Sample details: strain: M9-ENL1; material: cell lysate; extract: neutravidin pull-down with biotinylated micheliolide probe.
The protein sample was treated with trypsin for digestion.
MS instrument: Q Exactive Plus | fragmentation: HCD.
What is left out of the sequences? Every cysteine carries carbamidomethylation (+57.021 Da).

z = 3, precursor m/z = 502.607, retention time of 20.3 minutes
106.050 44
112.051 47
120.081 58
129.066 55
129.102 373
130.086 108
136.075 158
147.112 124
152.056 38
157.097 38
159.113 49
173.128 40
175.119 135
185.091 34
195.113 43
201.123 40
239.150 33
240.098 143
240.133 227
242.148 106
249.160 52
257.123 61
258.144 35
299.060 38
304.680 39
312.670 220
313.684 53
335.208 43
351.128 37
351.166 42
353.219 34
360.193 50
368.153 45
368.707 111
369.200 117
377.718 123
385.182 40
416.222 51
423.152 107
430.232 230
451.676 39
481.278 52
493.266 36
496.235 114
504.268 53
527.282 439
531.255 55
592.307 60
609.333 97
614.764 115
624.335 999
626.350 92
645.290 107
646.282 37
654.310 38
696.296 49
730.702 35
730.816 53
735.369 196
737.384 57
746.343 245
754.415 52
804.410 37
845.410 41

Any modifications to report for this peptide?
No reportable modification.

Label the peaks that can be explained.
ion	m/z
y1	147.112
y4	430.232
y5	527.282
y6	624.335
y6++	312.670
b5	626.350
b5++	313.684
b6	754.415
b6++	377.718
y1-H2O	129.102
y1-NH3	130.086
y2-H2O	258.144
y7-NH3	735.369
b2-H2O	239.150
b2-NH3	240.133
b2-H2O++	120.081
b3-NH3	353.219
b4-NH3	481.278
b5-NH3	609.333
b5-H2O++	304.680
b6-NH3	737.384
b6-H2O++	368.707
b6-NH3++	369.200
int. PP	195.113
int. IQ	242.148
int. QQ	257.123
int. QQQ	385.182

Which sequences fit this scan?
QKIQQQQPPPGEK, 0.99

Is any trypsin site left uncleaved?
Missed cleavage count: 1; located after K2.